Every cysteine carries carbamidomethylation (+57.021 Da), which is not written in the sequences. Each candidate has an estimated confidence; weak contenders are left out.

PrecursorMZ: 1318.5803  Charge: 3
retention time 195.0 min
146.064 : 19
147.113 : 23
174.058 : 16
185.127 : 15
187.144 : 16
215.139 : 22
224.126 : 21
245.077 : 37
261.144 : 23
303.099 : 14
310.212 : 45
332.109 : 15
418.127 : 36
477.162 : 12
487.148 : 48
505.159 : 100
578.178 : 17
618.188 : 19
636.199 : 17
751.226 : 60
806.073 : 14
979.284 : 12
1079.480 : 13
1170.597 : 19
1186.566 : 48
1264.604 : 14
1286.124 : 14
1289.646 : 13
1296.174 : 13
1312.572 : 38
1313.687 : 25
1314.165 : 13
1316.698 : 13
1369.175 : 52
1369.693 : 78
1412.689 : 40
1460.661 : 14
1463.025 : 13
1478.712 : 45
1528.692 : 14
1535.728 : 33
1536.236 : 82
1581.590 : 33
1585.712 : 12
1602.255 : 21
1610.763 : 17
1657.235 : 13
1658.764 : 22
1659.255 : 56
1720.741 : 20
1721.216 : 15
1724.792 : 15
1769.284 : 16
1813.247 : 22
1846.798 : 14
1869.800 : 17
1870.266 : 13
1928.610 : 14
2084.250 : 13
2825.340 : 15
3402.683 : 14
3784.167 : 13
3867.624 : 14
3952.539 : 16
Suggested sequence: (ac)-MEDSMDMDMSPLRPQNYLFGCELKADKDYHFK [probable]
Modified residues: acetylation on the N-terminus | Elemental formula: C171H257N43O55S5 | Precursor error: -1.2 ppm | Matched intensity: 33% | From protein: Nucleophosmin (NPM1, P06748) | Protein positions: 1-32 | Protein's organism: Homo sapiens | Measured neutral mass: 3952.719 Da | Order taken from the database: M7-R13, P14-F19, G20-F31
What each peak is: b4 505.159, b6 751.226, b4-H2O 487.148, p-H2O³⁺ 1312.572, b3 418.127, b13 1581.590, y12-H2O 1535.728, y1 147.113, y26²⁺ 1602.255, a1 146.064, b5-H2O 618.188, y13 1610.763, b5 636.199, b1 174.058, int. EDS 332.109, b2 303.099, b8-H2O 979.284, a4 477.162

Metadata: Sampled organism(s): Homo sapiens. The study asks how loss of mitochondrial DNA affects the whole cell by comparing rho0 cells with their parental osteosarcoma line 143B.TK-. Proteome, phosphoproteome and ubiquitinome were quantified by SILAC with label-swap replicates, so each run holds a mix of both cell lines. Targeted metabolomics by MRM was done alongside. Experimental condition: material: cells; strain: 143B.TK- and its rho0 derivative (mixed); method: SILAC labelling, Q Exactive; silac mix: rho0 cells versus parental 143B.TK- cells. Enzyme: trypsin. Fragmented by HCD.